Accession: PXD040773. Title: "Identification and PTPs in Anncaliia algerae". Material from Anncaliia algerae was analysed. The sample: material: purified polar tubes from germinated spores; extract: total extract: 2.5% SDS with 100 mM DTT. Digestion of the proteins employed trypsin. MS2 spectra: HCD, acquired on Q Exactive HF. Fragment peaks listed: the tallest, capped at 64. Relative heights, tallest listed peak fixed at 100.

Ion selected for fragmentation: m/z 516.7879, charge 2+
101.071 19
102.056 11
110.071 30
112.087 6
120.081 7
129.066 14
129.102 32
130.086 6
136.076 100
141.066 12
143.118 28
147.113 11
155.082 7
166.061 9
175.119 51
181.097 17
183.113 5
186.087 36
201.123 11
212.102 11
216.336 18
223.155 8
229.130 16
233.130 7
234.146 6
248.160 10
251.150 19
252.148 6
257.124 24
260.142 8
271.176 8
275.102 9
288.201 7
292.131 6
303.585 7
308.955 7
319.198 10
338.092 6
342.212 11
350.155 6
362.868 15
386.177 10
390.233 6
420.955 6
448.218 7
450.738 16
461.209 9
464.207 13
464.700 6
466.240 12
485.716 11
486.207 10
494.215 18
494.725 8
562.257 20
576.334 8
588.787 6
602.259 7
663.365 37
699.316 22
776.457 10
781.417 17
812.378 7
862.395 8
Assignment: AGGALSSVAATK
Match probability: 0.99
Other candidates: none in contention
Modifications: none | Chemical formula: C43H77N13O16 | Theoretical neutral mass: 1031.5611 Da | Error: +0.1 ppm | Intensity explained: 26% | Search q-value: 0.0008 | Observed mass: 1031.561 Da | Order not fixed by the main ion series: A1-G2, S7-V8
Peaks accounted for:
101.071 19 a2
102.056 11 ?
110.071 30 ?
112.087 6 ?
120.081 7 ?
129.066 14 b2
129.102 32 y1-H2O
130.086 6 y1-NH3
136.076 100 ?
141.066 12 ?
143.118 28 ?
147.113 11 y1
155.082 7 ?
166.061 9 ?
175.119 51 ?
181.097 17 ?
183.113 5 ?
186.087 36 b3
201.123 11 ?
212.102 11 ?
216.336 18 ?
223.155 8 ?
229.130 16 a4
233.130 7 ?
234.146 6 ?
248.160 10 y2
251.150 19 ?
252.148 6 ?
257.124 24 b4
260.142 8 ?
271.176 8 ?
275.102 9 ?
288.201 7 ?
292.131 6 ?
303.585 7 ?
308.955 7 ?
319.198 10 y3
338.092 6 ?
342.212 11 ?
350.155 6 ?
362.868 15 ?
386.177 10 ?
390.233 6 y4
420.955 6 ?
448.218 7 ?
450.738 16 ?
461.209 9 ?
464.207 13 ?
464.700 6 ?
466.240 12 ?
485.716 11 ?
486.207 10 ?
494.215 18 ?
494.725 8 ?
562.257 20 ?
576.334 8 y6
588.787 6 ?
602.259 7 ?
663.365 37 y7
699.316 22 ?
776.457 10 y8
781.417 17 ?
812.378 7 ?
862.395 8 ?